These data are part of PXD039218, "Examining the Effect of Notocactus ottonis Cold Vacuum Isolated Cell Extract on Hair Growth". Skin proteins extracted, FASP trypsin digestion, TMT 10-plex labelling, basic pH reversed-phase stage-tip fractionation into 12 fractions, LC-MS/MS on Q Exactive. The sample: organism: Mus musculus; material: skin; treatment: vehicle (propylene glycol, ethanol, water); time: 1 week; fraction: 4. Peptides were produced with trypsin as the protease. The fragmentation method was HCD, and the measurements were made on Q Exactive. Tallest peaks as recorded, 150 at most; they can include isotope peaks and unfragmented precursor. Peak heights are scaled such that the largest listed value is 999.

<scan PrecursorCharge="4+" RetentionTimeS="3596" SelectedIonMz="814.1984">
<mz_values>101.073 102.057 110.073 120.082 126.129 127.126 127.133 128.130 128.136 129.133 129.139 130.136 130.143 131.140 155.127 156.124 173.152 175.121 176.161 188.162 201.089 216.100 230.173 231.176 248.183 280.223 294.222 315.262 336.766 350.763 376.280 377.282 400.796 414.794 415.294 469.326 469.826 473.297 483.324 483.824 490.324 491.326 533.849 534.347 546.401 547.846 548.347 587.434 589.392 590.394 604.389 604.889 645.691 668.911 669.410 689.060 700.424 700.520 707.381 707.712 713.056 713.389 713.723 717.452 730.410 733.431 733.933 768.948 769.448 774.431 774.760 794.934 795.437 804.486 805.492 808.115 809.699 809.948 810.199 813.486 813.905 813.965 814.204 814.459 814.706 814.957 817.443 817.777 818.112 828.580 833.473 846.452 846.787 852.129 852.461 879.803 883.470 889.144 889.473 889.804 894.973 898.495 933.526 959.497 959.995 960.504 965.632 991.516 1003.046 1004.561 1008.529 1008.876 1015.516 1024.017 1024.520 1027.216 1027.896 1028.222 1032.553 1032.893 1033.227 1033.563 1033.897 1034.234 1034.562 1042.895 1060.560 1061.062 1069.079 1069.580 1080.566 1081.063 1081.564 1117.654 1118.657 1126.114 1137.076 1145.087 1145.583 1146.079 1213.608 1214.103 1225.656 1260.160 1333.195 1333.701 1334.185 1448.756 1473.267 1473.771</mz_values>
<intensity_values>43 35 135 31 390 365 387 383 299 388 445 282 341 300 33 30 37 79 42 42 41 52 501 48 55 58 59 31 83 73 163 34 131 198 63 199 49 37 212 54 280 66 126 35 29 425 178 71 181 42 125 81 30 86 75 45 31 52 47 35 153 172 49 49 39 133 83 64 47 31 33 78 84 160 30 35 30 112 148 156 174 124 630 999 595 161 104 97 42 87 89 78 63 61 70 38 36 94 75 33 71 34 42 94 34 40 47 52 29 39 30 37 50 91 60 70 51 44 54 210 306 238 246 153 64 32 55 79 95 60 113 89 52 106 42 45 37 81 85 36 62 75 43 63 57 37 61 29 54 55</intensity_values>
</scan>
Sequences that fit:
1) [+229.1629]-K[+229.1629]IQHELEEAEERADIAESQVNK[+229.1629] (45%)
2) [+229.1629]-K[+229.1629]LQHELEEAEERADIAESQVNK[+229.1629] (45%)
Annotation under the best match:
m/z 376.280: y(1)
m/z 490.324: y(2)
m/z 589.392: y(3)
m/z 717.452: y(4)
m/z 804.486: y(5)
m/z 933.526: y(6)
m/z 1004.561: y(7)
m/z 1117.654: y(8)
m/z 730.410: y(11)++
m/z 794.934: y(12)++
m/z 894.973: y(14)++
m/z 959.497: y(15)++
m/z 1024.017: y(16)++
m/z 1080.566: y(17)++
m/z 1145.087: y(18)++
m/z 1213.608: y(19)++
m/z 1334.185: y(21)++
m/z 587.434: b(1)
m/z 294.222: b(1)++
m/z 700.520: b(2)
m/z 350.763: b(2)++
m/z 828.580: b(3)
m/z 414.794: b(3)++
m/z 965.632: b(4)
m/z 483.324: b(4)++
m/z 547.846: b(5)++
m/z 604.389: b(6)++
m/z 668.911: b(7)++
m/z 733.431: b(8)++
m/z 768.948: b(9)++
m/z 833.473: b(10)++
m/z 1069.079: b(14)++
m/z 713.056: b(14)+++
m/z 774.431: b(16)+++
m/z 1225.656: b(17)++
m/z 817.443: b(17)+++
m/z 846.452: b(18)+++
m/z 1333.195: b(19)++
m/z 889.144: b(19)+++
m/z 473.297: y(2)-NH3
m/z 700.424: y(4)-NH3
m/z 1015.516: y(16)-NH3++
m/z 1003.046: b(13)-NH3++
m/z 1060.560: b(14)-NH3++
m/z 1260.160: b(18)-H2O++
m/z 809.699: parent-H2O++++
m/z 809.948: parent-NH3++++
m/z 814.204: parent++++
m/z 201.089: int. EA
m/z 216.100: int. SQ
m/z 101.073: imm Q
m/z 102.057: imm E
m/z 110.073: imm H
m/z 230.173: whole tag
m/z 126.129: reporter ion
m/z 127.126: reporter ion
m/z 127.133: reporter ion
m/z 128.130: reporter ion
m/z 128.136: reporter ion
m/z 129.133: reporter ion
m/z 129.139: reporter ion
m/z 130.136: reporter ion
m/z 130.143: reporter ion
m/z 131.140: reporter ion
m/z 231.176: whole tag iso1
m/z 377.282: y(1) iso1
m/z 415.294: b(3)++ iso1
m/z 483.824: b(4)++ iso1
m/z 491.326: y(2) iso1
m/z 548.347: b(5)++ iso1
m/z 590.394: y(3) iso1
m/z 604.889: b(6)++ iso1
m/z 669.410: b(7)++ iso1
m/z 713.389: b(14)+++ iso1
m/z 713.723: b(14)+++ iso2
m/z 733.933: b(8)++ iso1
m/z 769.448: b(9)++ iso1
m/z 774.760: b(16)+++ iso1
m/z 795.437: y(12)++ iso1
m/z 805.492: y(5) iso1
m/z 810.199: parent-NH3++++ iso1
m/z 814.459: parent++++ iso1
m/z 814.706: parent++++ iso2
m/z 814.957: parent++++ iso3
m/z 817.777: b(17)+++ iso1
m/z 818.112: b(17)+++ iso2
m/z 846.787: b(18)+++ iso1
m/z 889.473: b(19)+++ iso1
m/z 889.804: b(19)+++ iso2
m/z 959.995: y(15)++ iso1
m/z 960.504: y(15)++ iso2
m/z 1024.520: y(16)++ iso1
m/z 1061.062: b(14)-NH3++ iso1
m/z 1069.580: b(14)++ iso1
m/z 1081.063: y(17)++ iso1
m/z 1081.564: y(17)++ iso2
m/z 1118.657: y(8) iso1
m/z 1145.583: y(18)++ iso1
m/z 1146.079: y(18)++ iso2
m/z 1214.103: y(19)++ iso1
m/z 1333.701: b(19)++ iso1